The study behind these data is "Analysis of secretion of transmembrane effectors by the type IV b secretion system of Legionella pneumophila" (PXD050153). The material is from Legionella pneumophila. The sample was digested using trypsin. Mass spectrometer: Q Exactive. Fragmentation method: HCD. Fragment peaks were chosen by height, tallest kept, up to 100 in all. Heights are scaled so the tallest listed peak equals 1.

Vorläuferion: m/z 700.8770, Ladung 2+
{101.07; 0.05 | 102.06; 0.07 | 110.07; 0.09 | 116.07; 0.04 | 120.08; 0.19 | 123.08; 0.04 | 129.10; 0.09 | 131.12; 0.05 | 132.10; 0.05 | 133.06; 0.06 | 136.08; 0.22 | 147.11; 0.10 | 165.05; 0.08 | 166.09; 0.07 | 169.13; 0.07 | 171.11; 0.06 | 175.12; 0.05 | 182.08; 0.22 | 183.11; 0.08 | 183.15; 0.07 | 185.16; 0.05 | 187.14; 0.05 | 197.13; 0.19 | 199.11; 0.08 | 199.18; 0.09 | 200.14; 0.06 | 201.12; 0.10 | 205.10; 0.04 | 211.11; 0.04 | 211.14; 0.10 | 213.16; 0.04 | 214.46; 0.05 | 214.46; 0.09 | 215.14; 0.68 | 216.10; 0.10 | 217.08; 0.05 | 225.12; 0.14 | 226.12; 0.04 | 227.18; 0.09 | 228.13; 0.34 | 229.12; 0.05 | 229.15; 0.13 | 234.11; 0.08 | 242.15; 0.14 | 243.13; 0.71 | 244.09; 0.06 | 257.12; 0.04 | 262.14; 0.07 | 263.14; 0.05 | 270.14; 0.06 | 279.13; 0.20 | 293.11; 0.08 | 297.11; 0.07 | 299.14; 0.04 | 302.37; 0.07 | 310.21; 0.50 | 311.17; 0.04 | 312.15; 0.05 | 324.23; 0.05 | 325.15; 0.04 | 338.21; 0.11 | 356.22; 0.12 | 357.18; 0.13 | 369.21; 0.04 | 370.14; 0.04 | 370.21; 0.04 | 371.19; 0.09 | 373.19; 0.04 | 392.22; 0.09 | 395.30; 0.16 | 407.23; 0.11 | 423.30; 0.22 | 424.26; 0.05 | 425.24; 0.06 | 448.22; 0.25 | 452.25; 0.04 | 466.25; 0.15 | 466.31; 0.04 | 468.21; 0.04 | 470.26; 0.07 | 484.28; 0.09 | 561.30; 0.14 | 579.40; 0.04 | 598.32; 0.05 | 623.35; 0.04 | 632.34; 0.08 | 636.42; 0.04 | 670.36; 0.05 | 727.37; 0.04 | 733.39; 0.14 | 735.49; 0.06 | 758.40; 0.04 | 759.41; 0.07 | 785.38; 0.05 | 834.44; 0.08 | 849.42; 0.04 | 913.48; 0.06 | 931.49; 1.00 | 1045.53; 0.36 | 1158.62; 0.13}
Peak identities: a1 at 102.06, y1-18 at 129.10, y1 at 147.11, internal-PT-28 at 171.11, internal-PT at 199.11, internal-LL-28 at 199.18, internal-LN-28 at 200.14, a2 at 215.14, b2-18 at 225.12, internal-LL at 227.18, internal-LN at 228.13, b2 at 243.13, y2 at 262.14, b3-18 at 338.21, b3 at 356.22, internal-PTTA at 371.19, y3 at 448.22, b4-18 at 452.25, y8^2 at 466.25, b4 at 470.26, internal-PTTAI at 484.28, y4 at 561.30, y5 at 632.34, internal-PTTAIW at 670.36, y6 at 733.39, y7 at 834.44, y8-18 at 913.48, y8 at 931.49, y9 at 1045.53, y10 at 1158.62
Top candidate: ELLNPTTAIWDK - secure, 99%
Mods: none; Formula: C64H101N15O20; Theoretical neutral mass: 1399.7347 Da; Precursor error: +3.4 ppm; Intensity explained: 49%; Bond coverage: 10 of 11; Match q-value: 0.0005; Specificity: one end was not made by the enzyme